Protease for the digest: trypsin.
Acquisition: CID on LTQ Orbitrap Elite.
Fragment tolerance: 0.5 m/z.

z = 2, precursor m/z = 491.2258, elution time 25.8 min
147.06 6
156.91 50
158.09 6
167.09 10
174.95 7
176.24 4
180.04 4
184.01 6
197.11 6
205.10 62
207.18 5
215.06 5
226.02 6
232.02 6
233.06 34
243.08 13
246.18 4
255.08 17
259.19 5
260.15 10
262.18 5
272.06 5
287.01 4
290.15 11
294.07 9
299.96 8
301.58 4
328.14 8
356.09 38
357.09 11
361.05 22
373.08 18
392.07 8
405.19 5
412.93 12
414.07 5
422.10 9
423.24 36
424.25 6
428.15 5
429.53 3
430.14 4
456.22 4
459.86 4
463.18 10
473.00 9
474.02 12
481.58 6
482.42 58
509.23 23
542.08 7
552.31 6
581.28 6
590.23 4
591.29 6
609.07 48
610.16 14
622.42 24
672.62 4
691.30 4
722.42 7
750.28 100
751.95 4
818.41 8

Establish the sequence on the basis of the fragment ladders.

The 2+ precursor at m/z 491.2258 corresponds to a neutral mass of 980.437 Da.

From the C-terminus, the y series, with water plus one proton (19.018) as its origin:
y1 147.06: +128.04 = K/Q
y2 294.07: +147.01 = possibly F, or M(+15.99)
y3 423.24: +129.17 = E
y4 552.31: +129.07 = E
y5 609.07: +56.76 = G
y6 722.42: +113.35 = L/I
End of the y ladder to MH+: 259.02 = a mass that would fit C(+57.02) + V, or K/Q + M

Starting from a proton (1.007), the b series reads from the N-terminus:
b2 260.15: +259.14 = a mass that would fit C(+57.02) + V, or K/Q + M
b3 373.08: +112.93 = L/I
b4 430.14: +57.06 = G

Sequence with mass gaps: [gap 259.14]LGEE[gap 147.01](K/Q). Each L may be isoleucine.

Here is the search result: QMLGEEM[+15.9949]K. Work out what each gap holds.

QM weighs 259.099, for the gap of 259.14.
M[+15.9949] weighs 147.035, for the gap of 147.01.
Peptide mass: 980.431 Da (calculated).

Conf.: near certain
Peaks accounted for: {"precursor-18^2": 482.42, "y5": 609.07, "b3-17": 356.09, "y3": 423.24, "b3": 373.08, "y5 isotope": 610.16, "b2-17": 243.08, "b3-17 isotope": 357.09, "b2": 260.15, "y2": 294.07, "y6": 722.42, "b5-17": 542.08, "y5-18": 591.29, "y4": 552.31, "a2": 232.02, "y3 isotope": 424.25, "y1": 147.06, "y3-18": 405.19, "b4": 430.14}